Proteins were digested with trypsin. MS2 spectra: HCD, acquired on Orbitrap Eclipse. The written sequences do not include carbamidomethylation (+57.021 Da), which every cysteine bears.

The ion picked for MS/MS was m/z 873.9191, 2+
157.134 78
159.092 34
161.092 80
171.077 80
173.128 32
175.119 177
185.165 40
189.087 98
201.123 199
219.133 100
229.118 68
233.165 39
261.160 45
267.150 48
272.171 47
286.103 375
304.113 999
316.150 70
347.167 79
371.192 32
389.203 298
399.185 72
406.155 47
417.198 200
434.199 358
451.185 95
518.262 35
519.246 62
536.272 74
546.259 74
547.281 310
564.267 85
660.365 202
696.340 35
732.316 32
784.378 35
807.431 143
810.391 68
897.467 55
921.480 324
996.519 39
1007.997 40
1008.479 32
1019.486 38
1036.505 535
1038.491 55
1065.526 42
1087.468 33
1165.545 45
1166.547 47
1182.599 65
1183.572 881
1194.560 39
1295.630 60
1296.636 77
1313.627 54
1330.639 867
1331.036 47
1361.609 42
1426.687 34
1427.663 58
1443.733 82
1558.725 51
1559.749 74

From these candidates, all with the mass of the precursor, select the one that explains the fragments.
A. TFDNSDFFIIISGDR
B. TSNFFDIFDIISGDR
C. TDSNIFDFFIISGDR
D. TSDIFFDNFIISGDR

D fits best.

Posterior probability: 99%
Peak labels: 175.119 -> y1 +R, 347.167 -> y3 +GD, 434.199 -> y4 +S, 547.281 -> y5 +I, 660.365 -> y6 +I, 807.431 -> y7 +F, 921.480 -> y8 +N, 1036.505 -> y9 +D, 1183.572 -> y10 +F, 1330.639 -> y11 +F, 1443.733 -> y12 +I, 189.087 -> b2 +TS, 304.113 -> b3 +D, 417.198 -> b4 +I, 564.267 -> b5 +F, 1087.468 -> b9, 1313.627 -> b11 +II, 1019.486 -> y9-NH3, 1166.547 -> y10-NH3, 1426.687 -> y12-NH3, 171.077 -> b2-H2O, 286.103 -> b3-H2O, 399.185 -> b4-H2O, 546.259 -> b5-H2O, 1295.630 -> b11-H2O, 161.092 -> a2, 389.203 -> a4, 536.272 -> a5, 173.128 -> IS-CO internal, 201.123 -> IS internal, 229.118 -> DI internal, 233.165 -> IF-CO internal, 261.160 -> IF internal, 316.150 -> SDI internal, 1296.636 -> b11-H2O 13C